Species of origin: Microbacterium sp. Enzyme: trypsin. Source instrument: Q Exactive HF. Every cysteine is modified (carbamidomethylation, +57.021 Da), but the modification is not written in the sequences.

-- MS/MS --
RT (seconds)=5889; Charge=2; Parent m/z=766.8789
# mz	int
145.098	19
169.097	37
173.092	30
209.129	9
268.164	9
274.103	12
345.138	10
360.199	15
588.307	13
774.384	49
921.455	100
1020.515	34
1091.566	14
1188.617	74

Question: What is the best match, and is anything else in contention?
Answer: ATGDPAVFWLDANR, probability 99%

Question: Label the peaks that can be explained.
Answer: y7 (921.455) | y10 (1188.617) | y6 (774.384) | int. PA (169.097) | y8 (1020.515) | b2 (173.092) | a2 (145.098) | y3 (360.199) | y9 (1091.566) | y5 (588.307) | int. TGD (274.103) | b4 (345.138) | int. PAV (268.164)

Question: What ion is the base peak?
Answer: m/z 921.455 is labelled y7, which refers to the last 7 residues (FWLDANR), charge 1+.